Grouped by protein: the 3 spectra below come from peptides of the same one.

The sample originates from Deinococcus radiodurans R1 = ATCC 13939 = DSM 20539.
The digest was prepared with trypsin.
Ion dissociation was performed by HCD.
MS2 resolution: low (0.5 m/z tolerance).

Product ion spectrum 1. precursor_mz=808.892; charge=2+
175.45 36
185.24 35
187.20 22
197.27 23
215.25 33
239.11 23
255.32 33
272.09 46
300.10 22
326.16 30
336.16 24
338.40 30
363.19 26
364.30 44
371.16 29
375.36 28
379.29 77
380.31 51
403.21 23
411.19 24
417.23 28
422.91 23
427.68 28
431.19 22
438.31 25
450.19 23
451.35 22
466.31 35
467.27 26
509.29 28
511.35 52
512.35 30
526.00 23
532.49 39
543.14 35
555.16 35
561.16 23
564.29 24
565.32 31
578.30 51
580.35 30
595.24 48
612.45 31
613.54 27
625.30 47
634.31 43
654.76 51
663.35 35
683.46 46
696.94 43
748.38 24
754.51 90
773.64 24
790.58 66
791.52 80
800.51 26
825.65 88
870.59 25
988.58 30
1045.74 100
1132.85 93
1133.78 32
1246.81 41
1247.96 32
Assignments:
mz,ion
175.45,y1
300.10,b4
371.16,b5
511.35,y5
612.45,y6
683.46,y7
754.51,y8
825.65,y9
988.58,y10 or b12-NH3
1045.74,y11
1132.85,y12
1133.78,y12 13C
1246.81,y13
1247.96,y13 13C
Peptide call: GAGNANSGYAAATPAAPR - almost certain

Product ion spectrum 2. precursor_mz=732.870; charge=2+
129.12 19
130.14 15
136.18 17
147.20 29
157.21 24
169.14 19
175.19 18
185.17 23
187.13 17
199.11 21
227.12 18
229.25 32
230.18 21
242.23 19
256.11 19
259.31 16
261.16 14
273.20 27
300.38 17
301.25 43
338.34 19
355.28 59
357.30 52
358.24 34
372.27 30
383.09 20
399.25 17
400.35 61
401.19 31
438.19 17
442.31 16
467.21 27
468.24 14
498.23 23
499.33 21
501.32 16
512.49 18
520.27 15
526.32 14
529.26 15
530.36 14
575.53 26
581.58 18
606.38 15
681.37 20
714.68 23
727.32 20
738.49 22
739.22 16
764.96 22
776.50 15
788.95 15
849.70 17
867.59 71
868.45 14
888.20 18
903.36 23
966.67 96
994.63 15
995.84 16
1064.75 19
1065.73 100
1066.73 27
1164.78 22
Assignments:
mz,ion
136.18,imm Y
157.21,y1-H2O
175.19,y1
230.18,b3
273.20,a4
301.25,b4
338.34,y2
372.27,a5
400.35,b5
467.21,y3
681.37,y5
738.49,y6
867.59,y7
868.45,y7 13C
966.67,y8
1065.73,y9
1066.73,y9 13C
1164.78,y10
Peptide call: GGDAVVVEGTLEYR - almost certain

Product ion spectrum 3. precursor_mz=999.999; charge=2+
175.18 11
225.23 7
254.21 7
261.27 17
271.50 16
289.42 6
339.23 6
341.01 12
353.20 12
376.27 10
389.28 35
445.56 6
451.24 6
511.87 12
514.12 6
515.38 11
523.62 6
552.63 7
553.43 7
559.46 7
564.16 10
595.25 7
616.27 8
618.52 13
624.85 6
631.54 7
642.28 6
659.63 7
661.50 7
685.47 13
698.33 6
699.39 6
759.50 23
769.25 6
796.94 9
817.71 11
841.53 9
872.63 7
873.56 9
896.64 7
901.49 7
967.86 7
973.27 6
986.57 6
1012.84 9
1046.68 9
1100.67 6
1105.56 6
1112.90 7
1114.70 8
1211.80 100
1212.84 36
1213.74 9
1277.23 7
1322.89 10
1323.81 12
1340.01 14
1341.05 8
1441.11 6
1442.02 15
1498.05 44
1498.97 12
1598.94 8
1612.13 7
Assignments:
mz,ion
175.18,y1
261.27,b2
389.28,b3
445.56,y5
559.46,b5
631.54,y7
661.50,y13-H2O^2
759.50,y8
872.63,y9
986.57,a9
1114.70,y11
1211.80,y12
1212.84,y12 13C
1322.89,y13-NH3
1340.01,y13
1341.05,y13 13C
1498.05,y15
1498.97,y15 13C
Peptide call: MEQLGTQPELIQDAGGGVR - almost certain

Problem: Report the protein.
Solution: Single-stranded DNA-binding protein (ssb, Q9RY51).

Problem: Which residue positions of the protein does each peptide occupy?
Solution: GGDAVVVEGTLEYR (73-86), MEQLGTQPELIQDAGGGVR (106-124), GAGNANSGYAAATPAAPR (234-251).

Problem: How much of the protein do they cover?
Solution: 17% (51 of 301 residues).